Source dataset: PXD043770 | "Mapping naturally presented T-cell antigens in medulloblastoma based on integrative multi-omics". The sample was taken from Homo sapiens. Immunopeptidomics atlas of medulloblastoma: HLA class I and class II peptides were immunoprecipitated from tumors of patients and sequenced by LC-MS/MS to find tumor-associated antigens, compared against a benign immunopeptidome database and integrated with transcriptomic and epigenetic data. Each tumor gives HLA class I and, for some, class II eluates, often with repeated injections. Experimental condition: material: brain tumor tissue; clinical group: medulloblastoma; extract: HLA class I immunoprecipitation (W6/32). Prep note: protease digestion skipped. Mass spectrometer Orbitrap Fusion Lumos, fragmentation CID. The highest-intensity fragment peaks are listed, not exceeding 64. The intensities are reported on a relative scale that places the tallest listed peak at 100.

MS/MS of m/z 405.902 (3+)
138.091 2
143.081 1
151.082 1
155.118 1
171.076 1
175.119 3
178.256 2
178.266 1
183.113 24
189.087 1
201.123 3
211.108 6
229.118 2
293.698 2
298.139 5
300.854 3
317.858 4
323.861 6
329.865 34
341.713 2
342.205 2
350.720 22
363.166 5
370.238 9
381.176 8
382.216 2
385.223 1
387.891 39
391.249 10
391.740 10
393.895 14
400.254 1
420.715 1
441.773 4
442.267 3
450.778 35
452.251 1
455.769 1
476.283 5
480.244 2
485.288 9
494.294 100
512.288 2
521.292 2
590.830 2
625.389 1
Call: EVSTVNVRRR
Confidence: 99%
Other candidates: nothing close
Elemental formula: C49H90N20O16; Calculated mass: 1214.6844 Da; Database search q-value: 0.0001; Observed mass: 1214.684 Da; Order not shown by the fragments: E1-V2, V7-R9
Interpreted peaks: y8²⁺ (494.294), y7²⁺ (450.778), y8³⁺ (329.865), y5²⁺ (350.720), y6-NH3²⁺ (391.740), y8-H2O²⁺ (485.288), b2-H2O (211.108), b3-H2O (298.139), y7-H2O²⁺ (441.773), y1 (175.119), y7³⁺ (300.854), y7-NH3²⁺ (442.267), a2 (201.123), y4²⁺ (293.698), b9-H2O²⁺ (512.288), y5-NH3²⁺ (342.205), b2 (229.118), b9²⁺ (521.292), internal ST-H2O (171.076), y6²⁺ (400.254), internal ST (189.087)